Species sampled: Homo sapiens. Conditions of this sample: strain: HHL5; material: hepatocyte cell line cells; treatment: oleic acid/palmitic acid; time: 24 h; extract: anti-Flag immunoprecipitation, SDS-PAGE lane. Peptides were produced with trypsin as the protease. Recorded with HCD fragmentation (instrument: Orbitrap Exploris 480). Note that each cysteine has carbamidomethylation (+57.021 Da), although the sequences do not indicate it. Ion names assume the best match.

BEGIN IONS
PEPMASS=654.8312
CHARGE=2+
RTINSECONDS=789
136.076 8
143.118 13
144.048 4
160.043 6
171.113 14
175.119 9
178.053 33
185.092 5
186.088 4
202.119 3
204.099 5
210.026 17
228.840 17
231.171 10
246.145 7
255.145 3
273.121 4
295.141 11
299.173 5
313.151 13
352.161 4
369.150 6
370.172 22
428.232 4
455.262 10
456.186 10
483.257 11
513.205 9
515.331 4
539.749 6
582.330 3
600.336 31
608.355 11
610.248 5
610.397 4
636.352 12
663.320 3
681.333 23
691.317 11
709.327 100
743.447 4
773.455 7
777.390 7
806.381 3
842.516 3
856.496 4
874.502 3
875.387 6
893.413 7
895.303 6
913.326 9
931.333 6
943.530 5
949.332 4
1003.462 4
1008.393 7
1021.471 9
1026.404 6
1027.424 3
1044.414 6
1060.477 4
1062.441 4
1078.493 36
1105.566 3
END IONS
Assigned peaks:
mz,ion
231.171,y2 +LV
600.336,y6
369.150,b4
456.186,b5 +S
513.205,b6 +G
709.327,b8 +PV
806.381,b9 +P
893.413,b10 +S
1021.471,b11 +Q
1078.493,b12 +G
539.749,b12++
582.330,y6-H2O
691.317,b8-H2O
1003.462,b11-H2O
1060.477,b12-H2O
204.099,a3
681.333,a8
143.118,int GL-CO
171.113,int GL
185.092,int PS
186.088,int QG
273.121,int SQG
295.141,int PSQ-H2O
299.173,int QGL
313.151,int PSQ
370.172,int PSQG
483.257,int PSQGL
Top candidate: SGSHSGPVPSQGLV
Match probability: 0.99
Theoretical neutral mass: 1307.6470 Da
Mass error: +0.7 ppm
Explained intensity: 60%
Bonds covered: 8 of 13
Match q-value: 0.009
Species: Homo sapiens
Precursor neutral mass: 1307.648 Da
Termini: one end was not made by the enzyme